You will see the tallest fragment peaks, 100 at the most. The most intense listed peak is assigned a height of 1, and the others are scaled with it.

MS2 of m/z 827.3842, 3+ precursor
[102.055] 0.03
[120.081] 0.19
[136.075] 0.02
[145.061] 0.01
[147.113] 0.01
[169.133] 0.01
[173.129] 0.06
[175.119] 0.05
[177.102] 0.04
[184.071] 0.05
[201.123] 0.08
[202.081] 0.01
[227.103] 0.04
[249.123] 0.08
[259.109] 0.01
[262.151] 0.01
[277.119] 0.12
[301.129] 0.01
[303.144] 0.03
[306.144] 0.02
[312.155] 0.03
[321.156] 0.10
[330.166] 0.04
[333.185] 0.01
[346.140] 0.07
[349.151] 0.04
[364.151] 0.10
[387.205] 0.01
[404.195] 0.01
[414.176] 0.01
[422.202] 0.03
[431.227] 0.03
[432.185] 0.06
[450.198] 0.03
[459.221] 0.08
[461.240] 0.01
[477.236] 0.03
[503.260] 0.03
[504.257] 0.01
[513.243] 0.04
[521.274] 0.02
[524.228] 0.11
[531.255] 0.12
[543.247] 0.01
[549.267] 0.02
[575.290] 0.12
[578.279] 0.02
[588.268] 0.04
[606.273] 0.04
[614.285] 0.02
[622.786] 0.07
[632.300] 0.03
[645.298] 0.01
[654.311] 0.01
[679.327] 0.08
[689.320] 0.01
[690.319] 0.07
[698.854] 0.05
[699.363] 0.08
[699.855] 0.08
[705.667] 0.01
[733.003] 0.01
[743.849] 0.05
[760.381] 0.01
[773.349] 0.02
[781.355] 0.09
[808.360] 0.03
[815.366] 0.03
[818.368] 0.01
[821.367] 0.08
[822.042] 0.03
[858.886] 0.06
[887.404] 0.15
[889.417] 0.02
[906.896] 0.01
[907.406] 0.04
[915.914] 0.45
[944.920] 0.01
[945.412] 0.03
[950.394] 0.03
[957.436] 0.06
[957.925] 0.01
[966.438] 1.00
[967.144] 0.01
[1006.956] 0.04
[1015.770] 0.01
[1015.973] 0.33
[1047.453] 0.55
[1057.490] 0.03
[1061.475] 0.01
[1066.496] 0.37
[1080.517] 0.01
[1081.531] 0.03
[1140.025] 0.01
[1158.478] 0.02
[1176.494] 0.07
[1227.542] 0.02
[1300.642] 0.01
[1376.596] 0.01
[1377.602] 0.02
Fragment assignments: 102.055 -> Imm-E | 120.081 -> Imm-F | 145.061 -> b2 | 173.129 -> TV-CO internal | 175.119 -> y1 | 184.071 -> b3-H2O | 201.123 -> TV internal | 202.081 -> b3 | 227.103 -> PE internal | 249.123 -> FT internal | 306.144 -> GFT internal | 321.156 -> a4 | 349.151 -> b4 | 422.202 -> a5 | 432.185 -> b5-H2O | 450.198 -> b5 | 521.274 -> a6 | 531.255 -> b6-H2O | 549.267 -> b6 | 622.786 -> y13²⁺ | 632.300 -> b7-H2O | 679.327 -> y14²⁺ | 689.320 -> b8-H2O | 743.849 -> y15²⁺ | 760.381 -> y9 | 858.886 -> y17²⁺ | 887.404 -> y18²⁺ | 889.417 -> y10 | 907.406 -> y19-NH3²⁺ | 915.914 -> y19²⁺ | 957.436 -> y20-H2O²⁺ | 957.925 -> y20-NH3²⁺ | 966.438 -> y20²⁺ | 1015.973 -> y21²⁺ | 1057.490 -> y22-H2O²⁺ | 1066.496 -> y22²⁺ | 1140.025 -> y23²⁺ | 1227.542 -> y13-NH3
Best match: GSGFTVTGGTEELPEEEGGGGSGGRR
Match probability: 0.99
Modified residues: none | Molecular formula: C100H158N32O42 | Precursor error: +3.9 ppm | Matched intensity: 59% | Bonds covered: 14 of 25 | Protein's organism: Homo sapiens | Neutral mass: 2479.131 Da | Residues the ladder does not order: G1-S2, T10-E11, P14-E16, G18-R25

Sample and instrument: The sample analysed here came from Homo sapiens. Sample details: material: colorectal tissue, microdissected cells (FFPE); clinical group: cancer. Proteins were proteolysed with trypsin. Fragmentation by HCD.